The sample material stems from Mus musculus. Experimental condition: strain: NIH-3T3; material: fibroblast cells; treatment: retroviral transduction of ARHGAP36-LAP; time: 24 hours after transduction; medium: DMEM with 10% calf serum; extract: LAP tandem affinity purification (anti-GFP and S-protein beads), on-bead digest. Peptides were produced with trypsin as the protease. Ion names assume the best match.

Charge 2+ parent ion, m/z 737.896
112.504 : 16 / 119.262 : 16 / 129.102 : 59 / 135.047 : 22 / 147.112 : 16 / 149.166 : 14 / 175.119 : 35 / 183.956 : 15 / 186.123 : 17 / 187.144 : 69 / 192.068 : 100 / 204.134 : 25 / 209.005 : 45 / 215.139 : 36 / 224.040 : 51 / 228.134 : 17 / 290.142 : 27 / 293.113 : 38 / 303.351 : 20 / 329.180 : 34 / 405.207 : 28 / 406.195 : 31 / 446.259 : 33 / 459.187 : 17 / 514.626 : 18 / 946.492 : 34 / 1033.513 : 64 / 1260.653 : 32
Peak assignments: 187.144 a2, 1033.513 y9, 215.139 b2, 175.119 y1, 946.492 y8, 329.180 b3, 1260.653 y11, 405.207 y3
Ranking:
1. TLNLSGNELKTER - very high, 99%
PTMs: none
Molecular formula: C61H107N19O23
Intensity explained: 36%
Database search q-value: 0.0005
From protein: Nuclear RNA export factor 1 (Nxf1, Q99JX7)
Location: 294-306
Protein's organism: Mus musculus
Order taken from the database: T1-L2, G6-K10, T11-E12